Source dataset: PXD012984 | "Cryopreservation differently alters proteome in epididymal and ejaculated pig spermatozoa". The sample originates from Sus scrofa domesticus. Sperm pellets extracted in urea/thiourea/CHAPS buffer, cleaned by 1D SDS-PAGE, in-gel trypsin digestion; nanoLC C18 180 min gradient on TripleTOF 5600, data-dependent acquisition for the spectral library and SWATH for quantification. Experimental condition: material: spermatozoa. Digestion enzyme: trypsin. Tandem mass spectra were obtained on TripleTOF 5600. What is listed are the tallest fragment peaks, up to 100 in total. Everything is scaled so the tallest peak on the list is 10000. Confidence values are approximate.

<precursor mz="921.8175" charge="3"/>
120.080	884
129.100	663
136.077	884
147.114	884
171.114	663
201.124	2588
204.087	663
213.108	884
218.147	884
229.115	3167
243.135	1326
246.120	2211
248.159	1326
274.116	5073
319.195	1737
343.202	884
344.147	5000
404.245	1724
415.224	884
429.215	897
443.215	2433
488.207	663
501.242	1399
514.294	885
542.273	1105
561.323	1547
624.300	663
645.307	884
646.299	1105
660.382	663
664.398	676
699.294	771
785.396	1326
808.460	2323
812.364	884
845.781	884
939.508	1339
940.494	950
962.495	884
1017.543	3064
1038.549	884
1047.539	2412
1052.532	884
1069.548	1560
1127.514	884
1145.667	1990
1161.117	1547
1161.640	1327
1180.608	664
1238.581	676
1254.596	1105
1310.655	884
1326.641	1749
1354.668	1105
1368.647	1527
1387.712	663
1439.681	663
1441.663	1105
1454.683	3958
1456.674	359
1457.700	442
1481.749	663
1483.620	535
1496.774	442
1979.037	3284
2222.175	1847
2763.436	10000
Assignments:
147.114 y1
248.159 y2
319.195 y3
561.323 y5
660.382 y6
1017.543 y9
1979.037 y17
1047.539 y18++
2222.175 y19
1161.117 y20++
845.781 y22+++
229.115 b2
344.147 b3
443.215 b4
542.273 b5
785.396 b7
1368.647 b12
1481.749 b13
1052.532 b18++
129.100 y1-H2O
201.124 a2
2763.436 parent
Proposed peptide: DIDVVKDPVEEELHKEVEVIEATK
Confidence: very high
Molecular formula: C121H199N29O44
Theoretical neutral mass: 2762.4226 Da
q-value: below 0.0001
Precursor neutral mass: 2762.431 Da